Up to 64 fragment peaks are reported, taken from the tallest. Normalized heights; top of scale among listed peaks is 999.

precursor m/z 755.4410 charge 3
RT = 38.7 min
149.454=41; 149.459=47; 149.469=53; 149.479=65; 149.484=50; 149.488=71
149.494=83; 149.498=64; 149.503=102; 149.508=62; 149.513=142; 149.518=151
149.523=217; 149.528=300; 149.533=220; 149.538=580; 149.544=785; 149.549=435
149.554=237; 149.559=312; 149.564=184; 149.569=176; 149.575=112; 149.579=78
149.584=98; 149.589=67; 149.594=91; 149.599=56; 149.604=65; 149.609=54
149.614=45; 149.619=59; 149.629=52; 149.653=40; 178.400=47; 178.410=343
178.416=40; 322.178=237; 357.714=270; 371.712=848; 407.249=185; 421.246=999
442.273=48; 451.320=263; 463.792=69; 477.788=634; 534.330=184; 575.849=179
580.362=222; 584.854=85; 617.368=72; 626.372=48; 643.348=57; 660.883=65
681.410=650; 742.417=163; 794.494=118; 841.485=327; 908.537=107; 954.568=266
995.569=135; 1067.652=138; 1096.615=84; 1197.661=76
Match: [TMTpro]-HSNVVILTTSNITEK[TMTpro]
Confidence in the match: very strong
Competing matches: none close
Formula: C87[13C]14H172N22[15N]4O31
Mass error: -0.9 ppm
Share of listed intensity explained: 48%
Cleavages seen: 13 of 14
Species: Homo sapiens
Residues the ladder does not order: S2-N3
Matched peaks: 322.178 = b3^2, 371.712 = b4^2, 421.246 = b5^2, 442.273 = b1, 451.320 = y1, 477.788 = b6^2, 534.330 = b7^2, 575.849 = b8-18^2, 580.362 = y2, 584.854 = b8^2, 626.372 = b9-18^2, 643.348 = b3, 681.410 = y3, 742.417 = b4, 794.494 = y4, 841.485 = b5, 908.537 = y5, 954.568 = b6, 995.569 = y6, 1067.652 = b7, 1096.615 = y7, 1197.661 = y8

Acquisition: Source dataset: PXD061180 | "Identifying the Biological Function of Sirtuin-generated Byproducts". The sample was taken from Homo sapiens. Conditions of this sample: strain: HCT116; material: cell lysate; extract: soluble fraction after 48-58 °C heat gradient; multiplexed treatments: water control, O-acetyl-ADP-ribose, ADP-ribose, nicotinamide, NAD, AMP (1 mM each). The peptides result from digestion with trypsin. The instrument was Orbitrap Fusion Lumos, and the fragmentation method was HCD.